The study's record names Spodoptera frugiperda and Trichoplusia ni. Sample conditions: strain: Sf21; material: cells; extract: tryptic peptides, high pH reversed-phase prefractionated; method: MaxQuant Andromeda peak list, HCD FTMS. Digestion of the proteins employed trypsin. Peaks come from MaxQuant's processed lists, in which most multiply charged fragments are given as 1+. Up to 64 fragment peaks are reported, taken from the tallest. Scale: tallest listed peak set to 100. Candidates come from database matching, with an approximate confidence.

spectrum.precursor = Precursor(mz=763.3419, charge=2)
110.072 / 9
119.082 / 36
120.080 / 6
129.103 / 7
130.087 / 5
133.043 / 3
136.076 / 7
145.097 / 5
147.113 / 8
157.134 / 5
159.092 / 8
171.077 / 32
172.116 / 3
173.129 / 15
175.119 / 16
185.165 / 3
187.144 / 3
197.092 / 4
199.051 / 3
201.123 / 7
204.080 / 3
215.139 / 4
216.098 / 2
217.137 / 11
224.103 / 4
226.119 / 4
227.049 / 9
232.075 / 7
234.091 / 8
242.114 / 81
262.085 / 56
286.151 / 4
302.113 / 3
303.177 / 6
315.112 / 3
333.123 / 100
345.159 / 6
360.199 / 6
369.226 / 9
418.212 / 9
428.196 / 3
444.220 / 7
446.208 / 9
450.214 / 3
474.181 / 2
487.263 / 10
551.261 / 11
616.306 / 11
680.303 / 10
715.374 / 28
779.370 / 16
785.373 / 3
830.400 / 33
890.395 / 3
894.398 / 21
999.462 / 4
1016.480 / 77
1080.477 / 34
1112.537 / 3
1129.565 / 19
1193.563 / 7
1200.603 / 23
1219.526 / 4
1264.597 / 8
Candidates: {"TC(cam)AIWDVETM(ox)QR": "99%"}
Mods: carbamidomethylation on C2 and oxidation on M10
Error: -0.6 ppm
Bonds covered: 10 of 11
Assignments: {"y1": 175.119, "y2": 303.177, "y3": 450.214, "y4": 551.261, "y5": 680.303, "y6": 779.370, "y7": 894.398, "y8": 1080.477, "y9": 1193.563, "y10": 1264.597, "b2": 262.085, "b3": 333.123, "b4": 446.208, "y2-17": 286.151, "y4-64": 487.263, "y5-64": 616.306, "y6-64": 715.374, "y7-64": 830.400, "y8-64": 1016.480, "y9-64": 1129.565, "y10-64": 1200.603, "b3-18": 315.112, "b4-18": 428.196, "a2": 234.091, "a4": 418.212, "int(C(cam)AI)": 345.159, "imm. C(cam)": 133.043, "imm. W": 159.092}